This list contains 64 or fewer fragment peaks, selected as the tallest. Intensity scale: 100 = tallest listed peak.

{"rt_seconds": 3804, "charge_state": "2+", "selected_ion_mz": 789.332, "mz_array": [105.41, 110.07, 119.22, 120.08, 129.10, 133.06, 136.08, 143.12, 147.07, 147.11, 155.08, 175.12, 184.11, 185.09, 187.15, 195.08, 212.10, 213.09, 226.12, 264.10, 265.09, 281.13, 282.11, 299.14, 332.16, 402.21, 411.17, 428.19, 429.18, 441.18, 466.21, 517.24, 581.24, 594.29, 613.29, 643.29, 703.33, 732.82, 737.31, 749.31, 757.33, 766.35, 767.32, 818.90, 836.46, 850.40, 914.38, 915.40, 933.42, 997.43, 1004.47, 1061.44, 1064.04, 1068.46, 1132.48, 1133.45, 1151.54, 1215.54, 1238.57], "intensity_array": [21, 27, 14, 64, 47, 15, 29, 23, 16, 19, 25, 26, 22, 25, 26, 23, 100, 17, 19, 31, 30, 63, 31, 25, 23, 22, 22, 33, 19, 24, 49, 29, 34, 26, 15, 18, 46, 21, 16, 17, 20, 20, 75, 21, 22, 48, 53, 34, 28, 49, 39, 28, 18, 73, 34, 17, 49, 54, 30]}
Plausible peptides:
1. NPSFAM[Oxidation]FWDSM[Oxidation]GR (very high, 99%)
Calculated mass: 1576.6439 Da
Explained intensity: 53%
Observed mass: 1576.649 Da
What each peak is: 120.08 = F immonium, 175.12 = y1, 184.11 = a2, 195.08 = b2-NH3, 212.10 = b2, 281.13 = b3-H2O, 282.11 = b3-NH3, 299.14 = b3, 332.16 = int. PSF, 402.21 = y4-CH4SO, 428.19 = b4-H2O, 429.18 = b4-NH3, 466.21 = y4, 517.24 = b5, 581.24 = y5, 749.31 = y6-H2O, 757.33 = p-CH4SO^2, 767.32 = y6, 914.38 = y7, 933.42 = b8-CH4SO, 997.43 = b8, 1061.44 = y8, 1068.46 = y9-CH4SO, 1132.48 = y9, 1215.54 = y10-CH4SO

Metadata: Species of origin: Saccharomyces cerevisiae. Recorded for this sample: material: mitochondria; genotype: fmp40 deletion; method: Orbitrap Exploris 480, DDA positive mode. Proteolytic enzyme: trypsin. Fragmentation type: HCD.